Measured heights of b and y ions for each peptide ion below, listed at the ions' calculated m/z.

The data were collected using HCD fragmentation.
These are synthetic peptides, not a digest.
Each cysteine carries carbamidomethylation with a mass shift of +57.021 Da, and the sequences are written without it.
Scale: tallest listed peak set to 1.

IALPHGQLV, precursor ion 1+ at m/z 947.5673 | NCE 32
```
185.1284 ... 0.060 "b2"
231.1703 ... 0.030 "y2"
298.2125 ... 0.040 "b3"
395.2653 ... 0.030 "b4"
416.2504 ... 0.020 "y4"
532.3242 ... 0.110 "b5"
553.3093 ... 0.230 "y5"
589.3456 ... 0.120 "b6"
650.3621 ... 1.000 "y6"
717.4042 ... 0.320 "b7"
763.4461 ... 0.170 "y7"
830.4883 ... 0.200 "b8"
834.4832 ... 0.040 "y8"
```

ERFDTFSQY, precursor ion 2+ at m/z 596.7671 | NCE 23
```
182.0812 ... 0.600 "y1"
286.1510 ... 0.050 "b2"
310.1397 ... 0.230 "y2"
397.1718 ... 0.180 "y3"
398.6848 ... 0.110 "b6(2+)"
442.2009 ... 0.230 "b7(2+)"
506.2302 ... 0.140 "b8(2+)"
544.2402 ... 0.030 "y4"
548.2463 ... 0.100 "b4"
645.2878 ... 0.010 "y5"
649.2940 ... 0.310 "b5"
796.3624 ... 1.000 "b6"
883.3945 ... 0.590 "b7"
907.3832 ... 0.010 "y7"
1011.4531 ... 0.780 "b8"
```

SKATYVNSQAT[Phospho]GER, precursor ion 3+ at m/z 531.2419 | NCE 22
```
175.1190 ... 0.170 "y1"
216.1343 ... 0.190 "b2"
307.1207 ... 0.220 "y5(2+)"
325.6790 ... 0.080 "b6(2+)"
361.1830 ... 0.200 "y3"
371.1500 ... 0.100 "y6(2+)"
382.7005 ... 0.260 "b7(2+)"
388.2191 ... 0.130 "b4"
414.6660 ... 0.430 "y7(2+)"
426.2165 ... 0.310 "b8(2+)"
471.6875 ... 0.550 "y8(2+)"
490.2458 ... 0.150 "b9(2+)"
521.2217 ... 0.160 "y9(2+)"
525.7643 ... 0.170 "b10(2+)"
542.1970 ... 0.440 "y4"
551.2824 ... 0.740 "b5"
602.7534 ... 0.130 "y10(2+)"
613.2341 ... 1.000 "y5"
650.3508 ... 0.630 "b6"
688.7957 ... 0.100 "y12(2+)"
741.2927 ... 0.150 "y6"
764.3937 ... 0.490 "b7"
828.3248 ... 0.480 "y7"
851.4258 ... 0.100 "b8"
942.3677 ... 0.200 "y8"
979.4843 ... 0.090 "b9"
```

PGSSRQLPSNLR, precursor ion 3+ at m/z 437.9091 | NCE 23
```
155.0815 ... 0.050 "b2"
175.1190 ... 0.020 "y1"
243.1270 ... 0.020 "b5(2+)"
293.6690 ... 0.130 "y5(2+)"
307.1562 ... 0.060 "b6(2+)"
363.6983 ... 0.310 "b7(2+)"
412.2247 ... 0.030 "b8(2+)"
489.2780 ... 0.050 "y4"
512.7621 ... 0.020 "b10(2+)"
535.8069 ... 0.030 "y9(2+)"
569.3042 ... 0.020 "b11(2+)"
579.3229 ... 0.290 "y10(2+)"
586.3307 ... 0.330 "y5"
607.8336 ... 1.000 "y11(2+)"
613.3052 ... 0.020 "b6"
699.4148 ... 0.010 "y6"
726.3893 ... 0.050 "b7"
```

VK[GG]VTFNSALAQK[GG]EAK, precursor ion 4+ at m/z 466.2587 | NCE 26
```
147.1128 ... 0.320 "y1"
218.1499 ... 0.320 "y2"
271.6685 ... 0.080 "b4(2+)"
342.2136 ... 0.330 "b2"
347.1925 ... 0.150 "y3"
353.8646 ... 0.050 "y9(3+)"
359.1981 ... 0.090 "y5(2+)"
394.7167 ... 0.370 "y6(2+)"
402.2242 ... 0.120 "b6(2+)"
441.2820 ... 0.170 "b3"
445.7402 ... 0.130 "b7(2+)"
451.2587 ... 0.650 "y7(2+)"
486.7773 ... 0.240 "y8(2+)"
530.2933 ... 0.570 "y9(2+)"
542.3297 ... 0.520 "b4"
573.3193 ... 0.080 "b10(2+)"
587.3148 ... 0.280 "y10(2+)"
588.3197 ... 0.100 "y14(3+)"
589.3304 ... 0.510 "y4"
660.8489 ... 0.150 "y11(2+)"
689.3981 ... 0.580 "b5"
711.3728 ... 0.070 "y12(2+)"
717.3890 ... 0.460 "y5"
788.4261 ... 1.000 "y6"
803.4410 ... 0.120 "b6"
890.4730 ... 0.060 "b7"
901.5101 ... 0.360 "y7"
961.5101 ... 0.060 "b8"
972.5472 ... 0.100 "y8"
1059.5793 ... 0.040 "y9"
```

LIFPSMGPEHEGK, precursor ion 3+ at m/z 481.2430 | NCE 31
```
147.1128 ... 0.030 "y1"
204.1343 ... 0.140 "y2"
227.1754 ... 0.440 "b2"
333.1768 ... 0.070 "y3"
348.6692 ... 0.030 "y6(2+)"
374.2438 ... 0.030 "b3"
377.1799 ... 0.090 "y7(2+)"
442.7002 ... 0.080 "y8(2+)"
470.2358 ... 0.140 "y4"
486.2162 ... 0.150 "y9(2+)"
534.7426 ... 1.000 "y10(2+)"
599.2784 ... 0.100 "y5"
608.2768 ... 0.330 "y11(2+)"
696.3311 ... 0.160 "y6"
753.3526 ... 0.410 "y7"
884.3931 ... 0.230 "y8"
971.4251 ... 0.420 "y9"
1068.4779 ... 0.100 "y10"
```

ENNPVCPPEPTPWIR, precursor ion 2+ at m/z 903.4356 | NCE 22
```
175.1190 ... 0.040 "y1"
244.0928 ... 0.020 "b2"
288.2030 ... 0.010 "y2"
358.1357 ... 0.060 "b3"
455.1885 ... 0.020 "b4"
546.7955 ... 0.050 "y9(2+)"
554.2569 ... 0.100 "b5"
571.3351 ... 0.070 "y4"
626.8108 ... 0.030 "y10(2+)"
714.2875 ... 0.400 "b6"
724.8714 ... 0.200 "y12(2+)"
769.4355 ... 0.120 "y6"
781.8928 ... 0.090 "y13(2+)"
811.3403 ... 0.020 "b7"
995.5309 ... 0.050 "y8"
1037.4357 ... 0.060 "b9"
1092.5836 ... 1.000 "y9"
1235.5361 ... 0.030 "b11"
1252.6143 ... 0.180 "y10"
1351.6827 ... 0.010 "y11"
1448.7355 ... 0.050 "y12"
1631.7522 ... 0.010 "b14"
```

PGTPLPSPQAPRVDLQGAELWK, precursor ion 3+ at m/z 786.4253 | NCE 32
```
147.1128 ... 0.182 "y1"
155.0815 ... 0.545 "b2"
256.1292 ... 0.591 "b3"
333.1921 ... 0.394 "y2"
353.1819 ... 0.045 "b4"
446.2762 ... 0.151 "y3"
466.2660 ... 0.121 "b5"
575.3188 ... 0.061 "y4"
646.3559 ... 0.030 "y5"
650.3508 ... 0.015 "b7"
703.3774 ... 0.045 "y6"
706.3882 ... 0.045 "y12(2+)"
741.9068 ... 0.045 "y13(2+)"
805.9361 ... 0.030 "y14(2+)"
831.4359 ... 0.015 "y7"
854.4625 ... 0.333 "y15(2+)"
897.9785 ... 0.121 "y16(2+)"
944.5200 ... 0.091 "y8"
946.4993 ... 1.000 "b10"
956.4998 ... 0.045 "b19(2+)"
1003.0469 ... 0.106 "y18(2+)"
1043.5520 ... 0.030 "b11"
1051.5732 ... 0.242 "y19(2+)"
1130.6079 ... 0.030 "y21(2+)"
1158.6154 ... 0.045 "y10"
1411.7692 ... 0.030 "y12"
1707.9177 ... 0.030 "y15"
1892.0024 ... 0.030 "y17"
```

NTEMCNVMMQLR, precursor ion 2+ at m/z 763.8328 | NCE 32
```
175.1190 ... 0.410 "y1"
216.0979 ... 0.760 "b2"
288.2030 ... 0.120 "y2"
345.1405 ... 0.270 "b3"
416.2616 ... 0.190 "y3"
476.1810 ... 0.080 "b4"
547.3021 ... 0.390 "y4"
678.3426 ... 0.930 "y5"
777.4109 ... 0.460 "y6"
849.3229 ... 0.020 "b7"
891.4539 ... 0.730 "y7"
1051.4845 ... 1.000 "y8"
1182.5250 ... 0.720 "y9"
1311.5676 ... 0.330 "y10"
```

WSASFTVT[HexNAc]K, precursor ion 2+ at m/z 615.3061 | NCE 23
```
147.1128 ... 0.130 "y1"
274.1186 ... 0.900 "b2"
345.1557 ... 0.100 "b3"
432.1878 ... 0.120 "b4"
451.2399 ... 0.050 "y2"
651.3560 ... 0.160 "y4"
779.3723 ... 0.060 "b7"
798.4244 ... 0.160 "y5"
885.4564 ... 0.410 "y6"
956.4935 ... 1.000 "y7"
1043.5255 ... 0.570 "y8"
```

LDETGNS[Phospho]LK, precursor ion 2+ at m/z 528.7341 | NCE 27
```
147.1128 ... 0.200 "y1"
229.1183 ... 1.000 "b2"
260.1969 ... 0.080 "y2"
358.1609 ... 0.210 "b3"
459.2086 ... 0.090 "b4"
598.2596 ... 0.590 "y5"
699.3073 ... 0.750 "y6"
828.3499 ... 0.480 "y7"
943.3768 ... 0.900 "y8"
```

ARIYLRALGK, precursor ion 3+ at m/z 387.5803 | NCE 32
```
147.1128 ... 0.280 "y1"
204.1343 ... 0.260 "y2"
228.1455 ... 0.200 "b2"
341.2296 ... 0.140 "b3"
387.2427 ... 0.850 "b6(2+)"
388.2554 ... 0.160 "y4"
422.7612 ... 0.530 "b7(2+)"
479.3033 ... 0.380 "b8(2+)"
504.2929 ... 0.430 "b4"
507.8140 ... 1.000 "b9(2+)"
617.3770 ... 0.200 "b5"
```

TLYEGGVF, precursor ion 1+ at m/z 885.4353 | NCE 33
```
166.0863 ... 0.100 "y1"
215.1390 ... 1.000 "b2"
265.1547 ... 0.120 "y2"
322.1761 ... 0.010 "y3"
378.2024 ... 0.440 "b3"
379.1976 ... 0.030 "y4"
507.2449 ... 0.150 "b4"
564.2664 ... 0.040 "b5"
621.2878 ... 0.180 "b6"
671.3035 ... 0.070 "y6"
720.3563 ... 0.070 "b7"
```

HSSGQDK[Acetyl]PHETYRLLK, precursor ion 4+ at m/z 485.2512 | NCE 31
```
147.1128 ... 0.150 "y1"
225.0982 ... 0.300 "b2"
260.1969 ... 0.030 "y2"
312.1302 ... 0.030 "b3"
353.8697 ... 0.010 "y8(3+)"
369.1517 ... 0.130 "b4"
373.2809 ... 0.020 "y3"
386.2206 ... 0.140 "y9(3+)"
397.2502 ... 0.020 "y6(2+)"
442.9225 ... 0.110 "y10(3+)"
461.7715 ... 0.050 "y7(2+)"
497.2103 ... 0.070 "b5"
522.5746 ... 0.080 "b13(3+)"
530.3009 ... 0.500 "y8(2+)"
542.9581 ... 0.030 "y13(3+)"
560.2692 ... 0.080 "b14(3+)"
571.9688 ... 0.020 "y14(3+)"
578.8273 ... 1.000 "y9(2+)"
597.9639 ... 0.150 "b15(3+)"
612.2372 ... 0.330 "b6"
663.8801 ... 0.120 "y10(2+)"
692.4454 ... 0.020 "y5"
721.3936 ... 0.340 "y11(2+)"
782.3428 ... 0.070 "b7"
793.4930 ... 0.160 "y6"
813.9335 ... 0.170 "y13(2+)"
922.5356 ... 0.290 "y7"
1059.5946 ... 0.060 "y8"
1156.6473 ... 0.100 "y9"
```